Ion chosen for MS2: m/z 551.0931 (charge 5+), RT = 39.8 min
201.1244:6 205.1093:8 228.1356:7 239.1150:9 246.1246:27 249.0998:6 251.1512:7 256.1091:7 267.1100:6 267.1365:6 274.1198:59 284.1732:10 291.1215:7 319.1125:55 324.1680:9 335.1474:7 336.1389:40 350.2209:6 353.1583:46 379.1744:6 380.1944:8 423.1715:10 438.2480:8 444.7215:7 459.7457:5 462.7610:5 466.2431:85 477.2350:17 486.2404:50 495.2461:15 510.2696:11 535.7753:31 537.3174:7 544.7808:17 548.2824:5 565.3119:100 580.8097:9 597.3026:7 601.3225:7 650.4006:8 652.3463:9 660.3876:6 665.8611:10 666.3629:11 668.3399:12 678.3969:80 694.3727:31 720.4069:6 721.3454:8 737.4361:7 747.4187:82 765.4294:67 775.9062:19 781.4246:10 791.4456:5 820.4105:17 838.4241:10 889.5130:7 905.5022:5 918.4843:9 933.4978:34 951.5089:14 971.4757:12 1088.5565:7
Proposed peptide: EHLSHGNLTVLYGGLLEHLASPEHK
Probability: 0.99
Molecular formula: C123H191N35O37; Precursor error: +5.5 ppm; Species: Homo sapiens; Observed mass: 2750.429 Da; Stretches of unproven order: E1-H2, S4-L8, G14-L15, L16-E17, P22-E23, H24-K25
Peak assignments:
| m/z | ion |
|---|---|
| 284.17 | y2 |
| 510.27 | y4 |
| 597.30 | y5 |
| 668.34 | y6 |
| 781.42 | y7 |
| 918.48 | y8 |
| 459.75 | y8++ |
| 580.81 | y10++ |
| 665.86 | y12++ |
| 694.37 | y13++ |
| 775.91 | y14++ |
| 267.11 | b2 |
| 380.19 | b3 |
| 444.72 | b8++ |
| 495.25 | b9++ |
| 1088.56 | b10 |
| 544.78 | b10++ |
| 601.32 | b11++ |
| 249.10 | b2-H2O |
| 379.17 | b7-H2O++ |
| 971.48 | b9-H2O |
| 486.24 | b9-H2O++ |
| 535.78 | b10-H2O++ |
| 239.12 | a2 |
| 228.14 | GGL internal |
| 666.36 | y12++ isotope |

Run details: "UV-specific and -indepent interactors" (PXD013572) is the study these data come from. The sample material stems from Homo sapiens. Protein digestion was performed with trypsin. Mass spectrometer: Q Exactive. Fragmentation method: HCD.